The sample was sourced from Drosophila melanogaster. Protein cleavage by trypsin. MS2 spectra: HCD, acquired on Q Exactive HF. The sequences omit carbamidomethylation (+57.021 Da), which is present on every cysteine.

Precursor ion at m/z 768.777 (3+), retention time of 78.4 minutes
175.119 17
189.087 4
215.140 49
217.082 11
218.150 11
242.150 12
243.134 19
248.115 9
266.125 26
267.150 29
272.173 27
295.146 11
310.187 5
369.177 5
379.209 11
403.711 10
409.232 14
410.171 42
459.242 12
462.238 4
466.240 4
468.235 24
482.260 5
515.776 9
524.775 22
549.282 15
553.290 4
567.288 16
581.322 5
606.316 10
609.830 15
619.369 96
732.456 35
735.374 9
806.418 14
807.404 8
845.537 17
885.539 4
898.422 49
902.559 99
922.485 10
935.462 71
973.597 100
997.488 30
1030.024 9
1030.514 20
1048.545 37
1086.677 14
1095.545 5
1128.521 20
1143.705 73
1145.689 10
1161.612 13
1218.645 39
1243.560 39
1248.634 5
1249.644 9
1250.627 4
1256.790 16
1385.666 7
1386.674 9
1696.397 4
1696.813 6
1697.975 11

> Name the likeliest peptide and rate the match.
- GAHLSTPAAELLGIAGLLPIHPR (confident, 99%)

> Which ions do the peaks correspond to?
973.597 -> y9; 902.559 -> y8; 619.369 -> y5; 1143.705 -> y11; 935.462 -> b10; 215.140 -> internal EL-CO; 1218.645 -> b13; 1048.545 -> b11; 732.456 -> y6; 272.173 -> y2; 266.125 -> b3; 468.235 -> b10^2; 524.775 -> b11^2; 243.134 -> internal EL; 845.537 -> y7; 175.119 -> y1; 1256.790 -> y12; 567.288 -> b6; 549.282 -> b6-H2O; 609.830 -> b13^2; 409.232 -> y3; 806.418 -> b9; 1086.677 -> y10; 242.150 -> internal GIA; 379.209 -> b4; 403.711 -> b9^2; 248.115 -> b3-H2O; 735.374 -> b8; 515.776 -> b11-H2O^2; 310.187 -> y5^2; 581.322 -> b12^2; 369.177 -> internal PAAE; 482.260 -> internal PAAEL; 189.087 -> internal ST; 466.240 -> b5; 885.539 -> y8-NH3
Apparently also in the isolation window: FFDMVEYFFHR [z=2] - 295.146 -> b2; 410.171 -> b3; 606.316 -> y4; 898.422 -> y6; 997.488 -> y7; 1243.560 -> y9